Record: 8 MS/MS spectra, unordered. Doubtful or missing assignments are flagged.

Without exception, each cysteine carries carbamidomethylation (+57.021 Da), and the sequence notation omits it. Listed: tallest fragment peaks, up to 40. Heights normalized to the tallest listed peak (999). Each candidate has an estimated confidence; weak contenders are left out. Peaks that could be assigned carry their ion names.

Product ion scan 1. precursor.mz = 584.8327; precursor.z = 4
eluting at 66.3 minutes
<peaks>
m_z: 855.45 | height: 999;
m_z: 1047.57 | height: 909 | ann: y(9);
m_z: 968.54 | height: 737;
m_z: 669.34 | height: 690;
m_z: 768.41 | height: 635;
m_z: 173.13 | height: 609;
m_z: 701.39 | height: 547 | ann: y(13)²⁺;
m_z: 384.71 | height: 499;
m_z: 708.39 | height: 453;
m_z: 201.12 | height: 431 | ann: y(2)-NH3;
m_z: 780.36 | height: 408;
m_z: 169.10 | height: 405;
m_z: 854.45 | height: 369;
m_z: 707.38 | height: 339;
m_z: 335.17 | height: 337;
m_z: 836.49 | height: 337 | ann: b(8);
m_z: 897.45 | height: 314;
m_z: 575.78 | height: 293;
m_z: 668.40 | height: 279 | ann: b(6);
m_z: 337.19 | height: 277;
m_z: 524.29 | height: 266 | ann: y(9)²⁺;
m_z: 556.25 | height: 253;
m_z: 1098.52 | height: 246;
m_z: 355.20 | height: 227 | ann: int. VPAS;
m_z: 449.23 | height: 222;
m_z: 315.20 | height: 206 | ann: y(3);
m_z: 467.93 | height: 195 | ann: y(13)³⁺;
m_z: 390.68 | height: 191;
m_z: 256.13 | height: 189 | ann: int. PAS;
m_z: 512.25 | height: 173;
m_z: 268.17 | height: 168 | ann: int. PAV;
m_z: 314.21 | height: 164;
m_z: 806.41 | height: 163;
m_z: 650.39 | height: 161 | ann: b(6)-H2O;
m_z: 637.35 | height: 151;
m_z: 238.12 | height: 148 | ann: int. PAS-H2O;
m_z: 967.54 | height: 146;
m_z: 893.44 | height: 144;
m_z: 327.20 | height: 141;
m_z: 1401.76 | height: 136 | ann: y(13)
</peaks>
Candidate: EKLSPIPAVPASVPLQAWHPAK (confidence 0.90)
Precursor error: -1.5 ppm
Observed mass: 2335.302 Da
Residues whose order the peaks leave open: E1-I6, P7-A8, P10-V13, P14-H19, P20-K22

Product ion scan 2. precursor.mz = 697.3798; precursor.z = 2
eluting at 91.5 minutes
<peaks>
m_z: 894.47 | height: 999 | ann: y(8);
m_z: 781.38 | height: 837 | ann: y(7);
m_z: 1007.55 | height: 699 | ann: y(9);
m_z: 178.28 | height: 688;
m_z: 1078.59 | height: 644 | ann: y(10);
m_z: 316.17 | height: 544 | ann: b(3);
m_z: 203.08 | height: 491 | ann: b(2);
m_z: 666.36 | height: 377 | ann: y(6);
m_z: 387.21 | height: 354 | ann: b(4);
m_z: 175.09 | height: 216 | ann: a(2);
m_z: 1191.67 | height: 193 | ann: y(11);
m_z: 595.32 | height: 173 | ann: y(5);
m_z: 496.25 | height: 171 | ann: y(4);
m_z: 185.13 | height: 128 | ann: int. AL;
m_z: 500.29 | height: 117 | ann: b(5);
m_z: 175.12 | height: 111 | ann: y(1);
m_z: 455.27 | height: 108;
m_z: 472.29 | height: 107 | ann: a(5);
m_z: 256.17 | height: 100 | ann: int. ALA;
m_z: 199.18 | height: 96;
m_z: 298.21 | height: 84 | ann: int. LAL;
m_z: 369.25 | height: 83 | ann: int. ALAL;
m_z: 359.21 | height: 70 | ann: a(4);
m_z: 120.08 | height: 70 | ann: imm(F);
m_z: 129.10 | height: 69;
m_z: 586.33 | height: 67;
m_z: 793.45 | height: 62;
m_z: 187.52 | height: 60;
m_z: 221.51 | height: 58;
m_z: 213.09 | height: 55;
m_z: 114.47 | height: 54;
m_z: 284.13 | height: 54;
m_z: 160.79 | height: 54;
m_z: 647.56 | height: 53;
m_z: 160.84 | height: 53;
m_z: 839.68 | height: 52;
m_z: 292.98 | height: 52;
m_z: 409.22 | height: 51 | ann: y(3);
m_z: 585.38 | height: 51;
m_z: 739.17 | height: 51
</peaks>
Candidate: MALALLDAVSSFR (confidence 0.99)
Precursor error: +1.1 ppm
Observed mass: 1392.745 Da
Residues whose order the peaks leave open: M1-A2, S11-F12

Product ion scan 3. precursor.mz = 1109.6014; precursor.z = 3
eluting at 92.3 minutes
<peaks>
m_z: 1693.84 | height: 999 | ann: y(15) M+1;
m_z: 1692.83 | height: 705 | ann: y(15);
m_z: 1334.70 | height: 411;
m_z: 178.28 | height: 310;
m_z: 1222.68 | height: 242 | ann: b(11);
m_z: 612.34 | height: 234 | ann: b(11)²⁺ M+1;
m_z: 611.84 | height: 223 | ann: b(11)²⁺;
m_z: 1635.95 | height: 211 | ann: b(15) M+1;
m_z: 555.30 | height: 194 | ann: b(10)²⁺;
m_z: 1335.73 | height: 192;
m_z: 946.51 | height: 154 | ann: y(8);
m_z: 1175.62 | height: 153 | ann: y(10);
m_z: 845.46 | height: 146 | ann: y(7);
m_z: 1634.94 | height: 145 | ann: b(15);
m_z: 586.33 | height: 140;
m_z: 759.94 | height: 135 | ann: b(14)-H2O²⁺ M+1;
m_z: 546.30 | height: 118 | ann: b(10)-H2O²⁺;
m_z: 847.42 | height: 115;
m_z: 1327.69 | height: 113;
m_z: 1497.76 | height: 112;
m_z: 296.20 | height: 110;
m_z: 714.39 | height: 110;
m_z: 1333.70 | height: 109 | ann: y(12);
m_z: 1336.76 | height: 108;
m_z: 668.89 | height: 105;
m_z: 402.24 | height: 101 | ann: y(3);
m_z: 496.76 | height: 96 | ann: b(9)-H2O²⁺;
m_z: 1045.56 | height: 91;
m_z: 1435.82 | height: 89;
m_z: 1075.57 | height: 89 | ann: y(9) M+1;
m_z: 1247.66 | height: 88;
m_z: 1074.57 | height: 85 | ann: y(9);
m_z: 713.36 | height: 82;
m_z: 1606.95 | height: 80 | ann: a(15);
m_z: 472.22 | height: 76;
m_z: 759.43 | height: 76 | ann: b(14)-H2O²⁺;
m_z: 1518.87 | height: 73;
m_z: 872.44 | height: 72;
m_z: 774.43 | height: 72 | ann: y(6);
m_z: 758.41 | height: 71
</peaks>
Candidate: IIRGPEDQTVLLVTVPDFSATQTACLVNLR (confidence 0.90)
Precursor error: +3.6 ppm
Observed mass: 3325.782 Da
Residues whose order the peaks leave open: I1-V10, L12-V15, P16-F18, S19-A20, C25-V27, N28-R30

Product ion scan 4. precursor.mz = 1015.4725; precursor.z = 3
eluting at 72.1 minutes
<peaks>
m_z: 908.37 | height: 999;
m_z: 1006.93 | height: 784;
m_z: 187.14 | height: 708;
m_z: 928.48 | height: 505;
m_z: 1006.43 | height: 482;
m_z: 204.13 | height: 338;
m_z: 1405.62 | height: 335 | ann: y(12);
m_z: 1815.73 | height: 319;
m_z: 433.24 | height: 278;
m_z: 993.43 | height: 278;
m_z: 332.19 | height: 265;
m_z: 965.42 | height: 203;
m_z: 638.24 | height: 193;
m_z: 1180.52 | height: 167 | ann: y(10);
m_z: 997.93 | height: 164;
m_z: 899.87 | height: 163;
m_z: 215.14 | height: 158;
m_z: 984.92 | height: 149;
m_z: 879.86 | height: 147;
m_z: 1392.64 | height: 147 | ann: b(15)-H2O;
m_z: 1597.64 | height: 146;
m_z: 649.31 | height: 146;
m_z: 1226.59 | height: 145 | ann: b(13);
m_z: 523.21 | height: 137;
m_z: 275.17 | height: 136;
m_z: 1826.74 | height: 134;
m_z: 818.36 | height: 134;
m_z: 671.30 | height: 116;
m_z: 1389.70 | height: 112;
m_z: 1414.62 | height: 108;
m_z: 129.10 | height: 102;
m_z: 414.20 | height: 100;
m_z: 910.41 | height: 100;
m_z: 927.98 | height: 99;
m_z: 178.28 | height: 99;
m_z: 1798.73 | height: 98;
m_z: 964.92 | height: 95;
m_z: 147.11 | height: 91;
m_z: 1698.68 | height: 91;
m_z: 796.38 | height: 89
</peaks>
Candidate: SLSPSPESSASPVPSTQPQLTEGSHFMCV (confidence 0.60)
Observed mass: 3043.396 Da

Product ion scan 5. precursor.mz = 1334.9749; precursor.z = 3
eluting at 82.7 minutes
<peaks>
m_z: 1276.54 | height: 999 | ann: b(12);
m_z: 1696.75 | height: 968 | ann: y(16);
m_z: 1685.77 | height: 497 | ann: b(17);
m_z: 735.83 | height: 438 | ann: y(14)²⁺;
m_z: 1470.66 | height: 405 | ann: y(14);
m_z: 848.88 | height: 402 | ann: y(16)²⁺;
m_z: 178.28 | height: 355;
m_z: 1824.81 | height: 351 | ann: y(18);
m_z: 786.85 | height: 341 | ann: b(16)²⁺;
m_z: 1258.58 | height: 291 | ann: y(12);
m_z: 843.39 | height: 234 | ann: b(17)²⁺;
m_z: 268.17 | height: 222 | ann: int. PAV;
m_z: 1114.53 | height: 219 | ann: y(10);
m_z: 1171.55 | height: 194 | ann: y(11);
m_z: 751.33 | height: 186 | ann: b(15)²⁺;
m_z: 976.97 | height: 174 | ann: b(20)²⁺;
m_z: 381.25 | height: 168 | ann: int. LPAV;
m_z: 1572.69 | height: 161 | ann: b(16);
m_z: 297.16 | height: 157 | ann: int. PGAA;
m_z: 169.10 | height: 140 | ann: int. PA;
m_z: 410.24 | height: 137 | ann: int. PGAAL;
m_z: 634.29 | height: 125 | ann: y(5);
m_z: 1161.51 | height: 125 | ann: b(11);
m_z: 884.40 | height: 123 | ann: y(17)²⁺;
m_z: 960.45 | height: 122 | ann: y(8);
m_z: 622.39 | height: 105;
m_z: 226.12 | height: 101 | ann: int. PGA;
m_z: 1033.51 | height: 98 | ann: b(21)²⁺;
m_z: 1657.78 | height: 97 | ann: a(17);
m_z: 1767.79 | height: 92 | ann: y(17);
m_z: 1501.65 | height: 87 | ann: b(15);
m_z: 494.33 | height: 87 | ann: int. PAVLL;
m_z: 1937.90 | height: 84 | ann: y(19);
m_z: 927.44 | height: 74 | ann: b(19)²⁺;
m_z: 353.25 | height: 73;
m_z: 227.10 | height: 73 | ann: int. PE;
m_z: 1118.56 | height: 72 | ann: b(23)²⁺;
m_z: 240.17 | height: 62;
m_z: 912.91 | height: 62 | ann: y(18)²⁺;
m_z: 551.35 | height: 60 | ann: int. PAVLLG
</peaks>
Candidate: VRLDCGASCAADPGAALPAVLLGAPEPDSGPGPTQGSWER (confidence 0.90)
Precursor error: +0.7 ppm
Observed mass: 4001.903 Da
Residues whose order the peaks leave open: V1-A11, P13-A15, P18-A19, P25-E26, P27-D28, P31-G32, P33-Q35, G36-R40

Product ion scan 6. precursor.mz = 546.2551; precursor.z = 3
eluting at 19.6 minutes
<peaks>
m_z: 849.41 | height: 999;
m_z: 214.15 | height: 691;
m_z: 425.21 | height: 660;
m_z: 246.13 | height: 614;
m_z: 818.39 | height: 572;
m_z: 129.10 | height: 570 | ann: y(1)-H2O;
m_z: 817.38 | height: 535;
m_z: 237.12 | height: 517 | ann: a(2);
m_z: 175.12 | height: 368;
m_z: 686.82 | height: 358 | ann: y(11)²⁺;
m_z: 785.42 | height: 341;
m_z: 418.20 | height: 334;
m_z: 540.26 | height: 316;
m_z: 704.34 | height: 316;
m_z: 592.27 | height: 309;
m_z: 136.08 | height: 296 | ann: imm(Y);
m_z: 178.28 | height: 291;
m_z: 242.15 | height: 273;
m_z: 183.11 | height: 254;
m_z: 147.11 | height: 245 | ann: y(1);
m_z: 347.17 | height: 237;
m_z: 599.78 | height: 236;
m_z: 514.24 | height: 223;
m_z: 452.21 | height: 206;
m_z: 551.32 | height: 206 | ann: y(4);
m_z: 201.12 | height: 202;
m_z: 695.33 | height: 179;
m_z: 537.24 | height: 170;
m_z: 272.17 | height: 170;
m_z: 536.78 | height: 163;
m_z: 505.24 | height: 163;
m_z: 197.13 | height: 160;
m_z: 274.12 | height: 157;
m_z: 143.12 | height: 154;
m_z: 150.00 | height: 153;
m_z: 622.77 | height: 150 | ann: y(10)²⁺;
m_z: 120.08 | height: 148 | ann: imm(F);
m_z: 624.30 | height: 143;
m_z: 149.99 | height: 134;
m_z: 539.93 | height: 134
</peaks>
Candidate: TYKDEGNDYFKEK (confidence 0.90)
Precursor error: +1.1 ppm
Observed mass: 1635.743 Da
Residues whose order the peaks leave open: T1-Y2, D4-Y9, F10-E12

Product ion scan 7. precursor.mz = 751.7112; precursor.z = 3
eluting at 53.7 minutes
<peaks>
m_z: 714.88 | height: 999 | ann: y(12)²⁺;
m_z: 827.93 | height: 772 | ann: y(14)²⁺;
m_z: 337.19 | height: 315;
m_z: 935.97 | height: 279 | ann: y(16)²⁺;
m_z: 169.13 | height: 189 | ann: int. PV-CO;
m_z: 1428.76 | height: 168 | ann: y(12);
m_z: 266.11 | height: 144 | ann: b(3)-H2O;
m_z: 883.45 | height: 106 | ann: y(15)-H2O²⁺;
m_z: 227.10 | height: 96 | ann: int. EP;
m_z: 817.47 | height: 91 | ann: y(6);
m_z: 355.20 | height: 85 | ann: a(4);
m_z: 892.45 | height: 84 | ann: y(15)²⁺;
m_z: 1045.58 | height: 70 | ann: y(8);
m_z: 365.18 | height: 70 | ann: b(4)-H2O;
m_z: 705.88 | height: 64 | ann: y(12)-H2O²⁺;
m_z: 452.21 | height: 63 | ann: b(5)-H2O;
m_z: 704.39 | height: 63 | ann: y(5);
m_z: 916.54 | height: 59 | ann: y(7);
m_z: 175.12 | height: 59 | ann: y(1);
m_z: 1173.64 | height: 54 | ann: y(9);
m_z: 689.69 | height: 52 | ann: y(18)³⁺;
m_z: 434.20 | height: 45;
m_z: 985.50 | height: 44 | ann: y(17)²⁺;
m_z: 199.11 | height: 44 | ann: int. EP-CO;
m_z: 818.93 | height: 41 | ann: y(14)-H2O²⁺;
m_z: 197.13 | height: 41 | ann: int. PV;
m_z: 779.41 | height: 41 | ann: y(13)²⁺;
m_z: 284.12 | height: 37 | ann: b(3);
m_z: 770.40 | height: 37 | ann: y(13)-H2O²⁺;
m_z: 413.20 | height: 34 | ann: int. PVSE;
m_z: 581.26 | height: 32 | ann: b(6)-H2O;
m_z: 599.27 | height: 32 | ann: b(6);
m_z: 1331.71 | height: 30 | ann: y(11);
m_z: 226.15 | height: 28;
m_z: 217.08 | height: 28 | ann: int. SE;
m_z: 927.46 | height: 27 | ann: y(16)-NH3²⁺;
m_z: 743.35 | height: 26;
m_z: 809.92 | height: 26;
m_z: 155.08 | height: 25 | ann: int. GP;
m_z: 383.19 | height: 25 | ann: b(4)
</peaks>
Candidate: EGPVSEPEPGTQEVLCQLKR (confidence 0.99)
Precursor error: +0.5 ppm
Observed mass: 2252.112 Da
Residues whose order the peaks leave open: E1-G2, G10-T11, C16-K19

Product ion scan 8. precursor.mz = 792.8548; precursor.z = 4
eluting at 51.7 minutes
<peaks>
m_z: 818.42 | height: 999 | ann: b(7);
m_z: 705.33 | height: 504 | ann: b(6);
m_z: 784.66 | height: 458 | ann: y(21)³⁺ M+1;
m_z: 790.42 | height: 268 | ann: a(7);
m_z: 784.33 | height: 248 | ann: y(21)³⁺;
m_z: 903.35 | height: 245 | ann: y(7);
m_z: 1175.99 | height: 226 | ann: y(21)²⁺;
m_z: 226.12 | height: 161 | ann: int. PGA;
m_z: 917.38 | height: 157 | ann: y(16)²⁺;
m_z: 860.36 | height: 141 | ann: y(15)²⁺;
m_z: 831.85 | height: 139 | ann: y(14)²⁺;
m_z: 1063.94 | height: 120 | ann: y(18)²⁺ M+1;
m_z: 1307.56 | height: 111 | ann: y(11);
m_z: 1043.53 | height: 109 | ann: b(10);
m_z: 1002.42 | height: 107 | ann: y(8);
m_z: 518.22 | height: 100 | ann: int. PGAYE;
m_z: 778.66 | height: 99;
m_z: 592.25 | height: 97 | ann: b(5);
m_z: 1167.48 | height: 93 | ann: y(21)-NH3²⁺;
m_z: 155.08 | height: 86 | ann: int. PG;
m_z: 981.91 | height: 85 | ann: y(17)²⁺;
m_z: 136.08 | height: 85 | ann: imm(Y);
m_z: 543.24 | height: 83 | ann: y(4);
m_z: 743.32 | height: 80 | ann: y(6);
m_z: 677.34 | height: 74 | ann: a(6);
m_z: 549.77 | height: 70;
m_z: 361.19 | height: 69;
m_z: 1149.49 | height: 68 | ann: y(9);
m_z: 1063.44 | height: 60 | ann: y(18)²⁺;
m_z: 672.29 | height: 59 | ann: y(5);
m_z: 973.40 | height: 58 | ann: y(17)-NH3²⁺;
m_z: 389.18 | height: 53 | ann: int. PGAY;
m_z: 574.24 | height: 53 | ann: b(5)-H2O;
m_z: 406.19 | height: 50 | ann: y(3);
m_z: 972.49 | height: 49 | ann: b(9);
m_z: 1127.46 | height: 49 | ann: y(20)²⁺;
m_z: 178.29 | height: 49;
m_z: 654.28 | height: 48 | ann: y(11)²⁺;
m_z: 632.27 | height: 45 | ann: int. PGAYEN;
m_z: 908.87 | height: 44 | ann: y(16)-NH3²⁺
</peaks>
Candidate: RCSSTLLPGAYENGPEEGTFVCAEHCAR (confidence 0.99)
Precursor error: +1.3 ppm
Observed mass: 3167.390 Da
Residues whose order the peaks leave open: R1-T5, P15-E17, G18-T19, C26-R28

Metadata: The sample is from Homo sapiens. Sample details: strain: U2OS; material: cells; genotype: overexpression of TMEM55B-GFP; extract: GFP immunoprecipitation, gel bands. Digestion enzyme: trypsin. Spectra from Orbitrap Fusion Lumos, fragmentation method HCD.